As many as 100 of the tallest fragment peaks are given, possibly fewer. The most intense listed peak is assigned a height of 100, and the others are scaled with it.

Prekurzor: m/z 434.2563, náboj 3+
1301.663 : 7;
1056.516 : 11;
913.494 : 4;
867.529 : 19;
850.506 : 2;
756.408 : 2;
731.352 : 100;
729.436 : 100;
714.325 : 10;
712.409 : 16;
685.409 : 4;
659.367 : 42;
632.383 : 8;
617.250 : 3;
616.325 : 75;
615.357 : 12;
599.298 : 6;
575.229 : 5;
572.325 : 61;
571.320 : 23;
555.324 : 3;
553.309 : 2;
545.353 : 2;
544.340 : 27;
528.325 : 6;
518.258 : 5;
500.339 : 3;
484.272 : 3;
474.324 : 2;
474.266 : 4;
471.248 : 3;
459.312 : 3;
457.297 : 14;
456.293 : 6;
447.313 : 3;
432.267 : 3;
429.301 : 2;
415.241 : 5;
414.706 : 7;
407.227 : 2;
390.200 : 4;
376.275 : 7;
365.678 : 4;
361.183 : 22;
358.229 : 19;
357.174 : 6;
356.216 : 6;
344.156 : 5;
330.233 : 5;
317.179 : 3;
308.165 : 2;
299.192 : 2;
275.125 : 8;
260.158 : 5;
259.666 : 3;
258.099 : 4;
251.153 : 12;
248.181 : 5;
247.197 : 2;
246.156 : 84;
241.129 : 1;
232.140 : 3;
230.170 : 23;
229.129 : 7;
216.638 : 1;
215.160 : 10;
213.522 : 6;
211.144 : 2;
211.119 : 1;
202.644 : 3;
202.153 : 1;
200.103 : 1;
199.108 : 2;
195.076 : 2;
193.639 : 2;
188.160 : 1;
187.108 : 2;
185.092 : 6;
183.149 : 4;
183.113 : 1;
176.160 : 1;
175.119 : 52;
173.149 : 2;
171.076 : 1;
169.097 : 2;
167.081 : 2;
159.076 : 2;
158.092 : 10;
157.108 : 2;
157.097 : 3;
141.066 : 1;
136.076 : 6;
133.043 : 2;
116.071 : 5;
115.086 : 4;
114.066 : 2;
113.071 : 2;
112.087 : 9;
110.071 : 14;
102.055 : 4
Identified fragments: [(175.12, "y1 +R"), (432.27, "y3 +TR"), (216.64, "y3²⁺"), (545.35, "y4 +I"), (632.38, "y5 +S"), (729.44, "y6 +P"), (358.23, "b1 +[TMT6plex]-Q"), (457.30, "b2 +V"), (572.33, "b3 +D"), (756.41, "b5 +PS"), (157.11, "y1-H2O"), (158.09, "y1-NH3"), (415.24, "y3-NH3"), (528.33, "y4-NH3"), (615.36, "y5-NH3"), (712.41, "y6-NH3"), (356.22, "y6-H2O²⁺"), (330.23, "a1"), (429.30, "a2"), (555.32, "internal PSITR"), (112.09, "R-NH3 immonium"), (230.17, "cleaved tag")]
Best candidate: [TMT6plex]-QVDPSITRR
Reliability: 99%
Chemical formula: C52[13C]4H98N17[15N]O17
Error: +0.7 ppm
Bonds covered: 7 of 8
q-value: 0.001
Organism: Homo sapiens
Measured neutral mass: 1299.747 Da

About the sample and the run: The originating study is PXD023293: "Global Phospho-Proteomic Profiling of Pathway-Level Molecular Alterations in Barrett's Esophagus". The specimen is from Homo sapiens. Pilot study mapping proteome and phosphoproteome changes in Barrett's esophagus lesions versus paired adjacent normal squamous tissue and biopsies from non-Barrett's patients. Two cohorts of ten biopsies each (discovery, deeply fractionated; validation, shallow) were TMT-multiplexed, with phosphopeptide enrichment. Conditions of this sample: material: esophageal biopsy; multiplexed: Barrett's esophagus, paired adjacent normal and non-Barrett's control biopsies. Protein cleavage by trypsin. Mass spectrometer: Q Exactive HF-X. Charge deconvolution was applied to those fragments whose charge was readable.